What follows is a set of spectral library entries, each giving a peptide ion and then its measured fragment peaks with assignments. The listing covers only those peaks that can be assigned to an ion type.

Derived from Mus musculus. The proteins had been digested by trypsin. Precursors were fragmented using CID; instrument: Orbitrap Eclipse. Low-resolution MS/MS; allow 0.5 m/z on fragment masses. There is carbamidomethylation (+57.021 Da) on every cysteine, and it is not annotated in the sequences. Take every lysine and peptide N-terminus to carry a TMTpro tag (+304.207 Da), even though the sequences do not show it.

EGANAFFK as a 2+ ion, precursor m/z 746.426
406.4 : 9 a1+
434.1 : 34 b1+
451.4 : 74 y1+
562.3 : 26 b3+
598.6 : 82 y2+
676.4 : 57 b4+
719.5 : 22 a5+
816.6 : 38 y4+
866.7 : 15 a6+
894.7 : 100 b6+
930.7 : 41 y5+
1001.6 : 13 y6+
1041.6 : 83 b7+
1042.5 : 9 b7+ isotope
1058.6 : 99 y7+
Confidence: almost certain

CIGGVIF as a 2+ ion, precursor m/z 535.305
166.1 : 3 y1+
279.2 : 31 y2+
526.5 : 12 parent-H2O++
578.4 : 2 b2+
692.4 : 4 b4+
791.6 : 100 b5+
904.6 : 7 b6+
Confidence: almost certain

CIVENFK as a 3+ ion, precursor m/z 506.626
299.8 : 6 y2++
339.3 : 59 b3++
356.9 : 16 y3++
403.9 : 41 b4++
421.5 : 22 y4++
451.4 : 97 y1+
460.9 : 22 b5++
465.4 : 4 b1+
500.8 : 3 parent-H2O+++
534.5 : 100 b6++
578.4 : 34 b2+
677.5 : 52 b3+
678.6 : 8 b3+ isotope
695.4 : 15 y3-NH3+
712.6 : 15 y3+
806.5 : 23 b4+
807.5 : 4 b4+ isotope
824.5 : 25 y4-NH3+
825.4 : 6 y4-NH3+ isotope
841.5 : 8 y4+
920.6 : 15 b5+
Confidence: almost certain

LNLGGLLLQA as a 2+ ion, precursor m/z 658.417
200.0 : 18 y2-H2O+
218.1 : 10 y2+
331.2 : 25 y3+
444.2 : 9 y4+
557.4 : 7 y5+
645.4 : 14 b3+
649.5 : 36 parent-H2O++
759.5 : 9 b5+
872.7 : 50 b6+
985.7 : 82 b7+
1098.8 : 100 b8+
Confidence: almost certain

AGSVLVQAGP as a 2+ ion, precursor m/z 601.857
244.2 : 21 y3+
372.3 : 32 y4+
416.4 : 80 b2-NH3+ or b6++
471.4 : 10 y5+
732.6 : 34 b5+
831.6 : 100 b6+
959.6 : 93 b7+
1030.7 : 44 b8+
1087.7 : 35 b9+
Confidence: almost certain

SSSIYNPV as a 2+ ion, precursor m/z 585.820
215.2 : 45 y2+
329.2 : 6 y3+
451.3 : 11 a2+
492.3 : 4 y4+
679.5 : 13 b4+
842.5 : 14 b5+
939.6 : 22 b6-NH3+
956.5 : 100 b6+
957.4 : 9 b6+ isotope
Confidence: almost certain